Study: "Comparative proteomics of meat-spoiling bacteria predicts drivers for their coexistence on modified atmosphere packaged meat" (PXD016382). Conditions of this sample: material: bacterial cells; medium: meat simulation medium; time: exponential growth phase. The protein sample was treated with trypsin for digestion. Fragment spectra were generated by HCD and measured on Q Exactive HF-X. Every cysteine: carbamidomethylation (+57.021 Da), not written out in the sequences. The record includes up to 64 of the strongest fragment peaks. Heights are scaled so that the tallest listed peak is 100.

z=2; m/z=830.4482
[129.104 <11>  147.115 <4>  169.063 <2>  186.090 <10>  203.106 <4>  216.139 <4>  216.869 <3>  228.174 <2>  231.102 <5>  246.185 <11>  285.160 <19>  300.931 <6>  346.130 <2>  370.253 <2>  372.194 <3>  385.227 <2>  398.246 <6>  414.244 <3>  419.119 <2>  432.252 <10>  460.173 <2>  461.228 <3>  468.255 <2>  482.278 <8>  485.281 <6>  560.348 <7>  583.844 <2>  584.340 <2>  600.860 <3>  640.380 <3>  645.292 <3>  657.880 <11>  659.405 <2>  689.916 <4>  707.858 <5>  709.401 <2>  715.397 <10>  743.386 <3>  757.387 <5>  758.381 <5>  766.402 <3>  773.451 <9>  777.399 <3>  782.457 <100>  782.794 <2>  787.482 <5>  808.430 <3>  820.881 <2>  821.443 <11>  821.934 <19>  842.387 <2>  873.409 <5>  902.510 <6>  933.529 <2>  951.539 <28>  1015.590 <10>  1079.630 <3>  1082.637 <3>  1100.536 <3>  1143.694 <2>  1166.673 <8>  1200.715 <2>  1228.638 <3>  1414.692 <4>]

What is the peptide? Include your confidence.
TEDNGKLDQVKGEVK
Estimated confidence: 90%

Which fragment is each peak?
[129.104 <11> [y1-H2O]  147.115 <4> [y1]  169.063 <2> [unassigned]  186.090 <10> [unassigned]  203.106 <4> [a2]  216.139 <4> [unassigned]  216.869 <3> [unassigned]  228.174 <2> [y2-H2O]  231.102 <5> [b2]  246.185 <11> [y2]  285.160 <19> [unassigned]  300.931 <6> [unassigned]  346.130 <2> [b3]  370.253 <2> [unassigned]  372.194 <3> [unassigned]  385.227 <2> [unassigned]  398.246 <6> [unassigned]  414.244 <3> [y4-H2O]  419.119 <2> [unassigned]  432.252 <10> [y4]  460.173 <2> [b4]  461.228 <3> [unassigned]  468.255 <2> [unassigned]  482.278 <8> [unassigned]  485.281 <6> [int. KLDQ]  560.348 <7> [y5]  583.844 <2> [unassigned]  584.340 <2> [unassigned]  600.860 <3> [y11 2+]  640.380 <3> [unassigned]  645.292 <3> [b6]  657.880 <11> [y12 2+]  659.405 <2> [unassigned]  689.916 <4> [unassigned]  707.858 <5> [b13 2+]  709.401 <2> [unassigned]  715.397 <10> [y13 2+]  743.386 <3> [unassigned]  757.387 <5> [b14 2+]  758.381 <5> [b7]  766.402 <3> [unassigned]  773.451 <9> [unassigned]  777.399 <3> [unassigned]  782.457 <100> [unassigned]  782.794 <2> [unassigned]  787.482 <5> [y7]  808.430 <3> [unassigned]  820.881 <2> [unassigned]  821.443 <11> [precursor-H2O 2+]  821.934 <19> [precursor-NH3 2+]  842.387 <2> [unassigned]  873.409 <5> [b8]  902.510 <6> [y8]  933.529 <2> [unassigned]  951.539 <28> [unassigned]  1015.590 <10> [y9]  1079.630 <3> [unassigned]  1082.637 <3> [unassigned]  1100.536 <3> [b10]  1143.694 <2> [y10]  1166.673 <8> [unassigned]  1200.715 <2> [y11]  1228.638 <3> [b11]  1414.692 <4> [b13]]

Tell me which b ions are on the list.
b2, b3, b4, b6, b7, b8, b10, b11, b13 and b14.